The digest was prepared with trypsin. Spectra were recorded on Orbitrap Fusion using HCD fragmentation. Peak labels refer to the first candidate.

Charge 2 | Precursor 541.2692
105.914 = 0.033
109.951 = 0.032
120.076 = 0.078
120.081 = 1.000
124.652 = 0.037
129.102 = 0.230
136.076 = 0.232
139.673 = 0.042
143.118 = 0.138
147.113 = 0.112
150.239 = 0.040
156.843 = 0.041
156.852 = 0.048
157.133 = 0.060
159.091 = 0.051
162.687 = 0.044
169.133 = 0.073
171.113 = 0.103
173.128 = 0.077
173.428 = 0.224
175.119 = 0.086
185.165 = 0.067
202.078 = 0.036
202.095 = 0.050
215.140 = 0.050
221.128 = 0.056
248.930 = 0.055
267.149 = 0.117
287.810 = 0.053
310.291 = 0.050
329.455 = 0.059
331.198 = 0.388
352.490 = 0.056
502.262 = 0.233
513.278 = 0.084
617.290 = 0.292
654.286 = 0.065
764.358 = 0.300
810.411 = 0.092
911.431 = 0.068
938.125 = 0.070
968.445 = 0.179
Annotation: 120.081 -> imm. F; 331.198 -> y3; 764.358 -> y7; 617.290 -> y6; 502.262 -> y5; 129.102 -> y1-H2O; 968.445 -> y9; 143.118 -> a2; 147.113 -> y1; 171.113 -> b2; 911.431 -> y8
Possible peptides: {"LGFFDGNPSK": "99%"}
Theoretical neutral mass: 1080.5240 Da | Error: -0.2 ppm | Bonds covered: 7 of 9 | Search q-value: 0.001 | Precursor neutral mass: 1080.524 Da